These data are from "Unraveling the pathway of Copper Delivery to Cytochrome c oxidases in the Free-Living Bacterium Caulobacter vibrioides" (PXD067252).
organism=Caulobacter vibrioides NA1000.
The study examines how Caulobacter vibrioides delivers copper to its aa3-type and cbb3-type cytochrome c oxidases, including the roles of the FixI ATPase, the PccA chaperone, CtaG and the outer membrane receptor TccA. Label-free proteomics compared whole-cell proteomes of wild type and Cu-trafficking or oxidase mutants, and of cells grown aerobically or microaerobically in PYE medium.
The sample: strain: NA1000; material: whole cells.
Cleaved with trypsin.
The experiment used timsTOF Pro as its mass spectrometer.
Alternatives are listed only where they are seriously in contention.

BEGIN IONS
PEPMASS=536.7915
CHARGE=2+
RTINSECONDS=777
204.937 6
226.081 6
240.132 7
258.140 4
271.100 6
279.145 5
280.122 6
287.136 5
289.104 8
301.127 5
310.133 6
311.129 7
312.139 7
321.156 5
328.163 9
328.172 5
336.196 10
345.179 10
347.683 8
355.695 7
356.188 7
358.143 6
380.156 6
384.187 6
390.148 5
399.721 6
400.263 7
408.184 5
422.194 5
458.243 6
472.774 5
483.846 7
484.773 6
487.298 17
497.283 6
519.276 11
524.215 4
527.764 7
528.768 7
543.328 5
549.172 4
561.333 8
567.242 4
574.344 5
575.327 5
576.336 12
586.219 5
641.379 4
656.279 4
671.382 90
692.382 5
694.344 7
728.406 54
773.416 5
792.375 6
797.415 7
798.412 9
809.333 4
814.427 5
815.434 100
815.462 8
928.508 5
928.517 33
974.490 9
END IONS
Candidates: {"SGISGPSSKPR": 0.99}
Modified residues: none
Elemental formula: C44H77N15O16
Theoretical neutral mass: 1071.5673 Da
Explained intensity: 56%
Bonds covered: 6 of 10
Source protein: FlhB-like flagellar protein (CCNA_01984, A0A0H3C9K5)
Residues: 2-12
Species: Caulobacter vibrioides
Explained peaks:
* 400.263 = y3
* 487.298 = y4
* 671.382 = y6
* 336.196 = y6 2+
* 728.406 = y7
* 815.434 = y8
* 928.517 = y9
* 258.140 = b3
* 345.179 = b4
* 355.695 = y7-H2O 2+
* 356.188 = y7-NH3 2+
* 797.415 = y8-H2O
* 798.412 = y8-NH3
* 240.132 = b3-H2O
* 384.187 = b5-H2O